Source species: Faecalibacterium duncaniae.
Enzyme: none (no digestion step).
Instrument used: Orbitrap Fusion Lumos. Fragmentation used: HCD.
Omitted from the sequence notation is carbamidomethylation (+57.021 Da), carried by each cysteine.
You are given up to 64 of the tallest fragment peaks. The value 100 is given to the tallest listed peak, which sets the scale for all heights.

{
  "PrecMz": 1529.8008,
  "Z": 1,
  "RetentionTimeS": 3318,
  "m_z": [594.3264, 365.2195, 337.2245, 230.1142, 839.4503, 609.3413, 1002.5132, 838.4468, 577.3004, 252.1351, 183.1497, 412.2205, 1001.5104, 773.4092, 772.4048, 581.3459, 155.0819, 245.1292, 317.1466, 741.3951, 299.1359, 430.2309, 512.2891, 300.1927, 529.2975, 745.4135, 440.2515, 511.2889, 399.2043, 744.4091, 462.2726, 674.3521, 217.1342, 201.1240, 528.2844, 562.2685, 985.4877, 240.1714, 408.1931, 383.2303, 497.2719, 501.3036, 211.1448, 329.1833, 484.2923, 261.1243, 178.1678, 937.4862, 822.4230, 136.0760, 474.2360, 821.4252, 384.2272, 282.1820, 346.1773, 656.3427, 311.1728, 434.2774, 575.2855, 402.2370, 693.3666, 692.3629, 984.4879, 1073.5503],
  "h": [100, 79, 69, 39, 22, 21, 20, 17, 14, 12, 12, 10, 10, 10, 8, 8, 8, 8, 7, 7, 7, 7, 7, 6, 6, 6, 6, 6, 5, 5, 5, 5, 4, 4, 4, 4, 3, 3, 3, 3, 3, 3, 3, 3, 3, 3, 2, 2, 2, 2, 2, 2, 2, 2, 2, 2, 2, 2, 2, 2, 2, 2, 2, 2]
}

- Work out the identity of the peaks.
  Imm-Y = 136.0760, b2 = 230.1142, internal-PGP = 252.1351, internal-SLV-H2O = 282.1820, internal-SLV = 300.1927, internal-QSL-H2O = 311.1728, b3 = 317.1466, internal-QSL = 329.1833, internal-PGPI = 365.2195, internal-PFPG = 399.2043, a4 = 402.2370, internal-YPF = 408.1931, b4 = 430.2309, y4 = 440.2515, internal-PGPIP = 462.2726, y5 = 497.2719, a5 = 501.3036, b5 = 529.2975, y6 = 594.3264, internal-PFPGPI = 609.3413, b6 = 692.3629, y7 = 741.3951, y8-NH3 = 821.4252, y8 = 838.4468, y9-NH3 = 984.4879, y9 = 1001.5104

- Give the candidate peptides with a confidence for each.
  1. TQSLVYPFPGPIPN [firm]

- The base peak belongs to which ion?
  The signal at m/z 594.3264 is annotated y6: the last 6 residues (PGPIPN), charge 1+.

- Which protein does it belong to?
  Beta-casein (CSN2, P02666, Bos taurus), residues 70 to 83.